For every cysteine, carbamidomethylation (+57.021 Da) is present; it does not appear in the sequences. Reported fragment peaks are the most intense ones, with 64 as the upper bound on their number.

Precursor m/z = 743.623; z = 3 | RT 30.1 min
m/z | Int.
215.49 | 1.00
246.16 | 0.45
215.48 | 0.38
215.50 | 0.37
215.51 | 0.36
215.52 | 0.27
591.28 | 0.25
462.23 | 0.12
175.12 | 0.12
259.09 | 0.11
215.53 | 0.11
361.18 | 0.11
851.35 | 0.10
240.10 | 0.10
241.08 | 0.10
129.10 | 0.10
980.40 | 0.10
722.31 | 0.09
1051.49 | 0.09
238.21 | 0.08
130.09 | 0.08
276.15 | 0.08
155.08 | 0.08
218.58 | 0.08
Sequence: QEEM(+15.99)NSQQEEEEMETDAR (good, 90%)
Modifications: oxidation on M4
Elemental formula: C84H133N25O42S2
Bond coverage: 8 of 17
Organism: Homo sapiens
Neutral mass: 2227.847 Da
Assigned peaks:
  175.12 y1
  240.10 b2-H2O
  241.08 b2-NH3
  246.16 y2
  361.18 y3
  462.23 y4
  591.28 y5
  722.31 y6
  851.35 y7
  980.40 y8

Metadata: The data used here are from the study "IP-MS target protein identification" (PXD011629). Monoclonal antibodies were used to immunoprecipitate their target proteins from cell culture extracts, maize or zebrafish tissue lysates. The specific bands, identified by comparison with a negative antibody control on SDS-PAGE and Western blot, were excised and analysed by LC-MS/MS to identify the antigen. Experimental condition: material: SDS-PAGE gel band of immunoprecipitate; treatment: immunoprecipitation with monoclonal antibody; extract: antibody pull-down, in-gel digest. Proteolysis: trypsin. Fragmentation was done with HCD.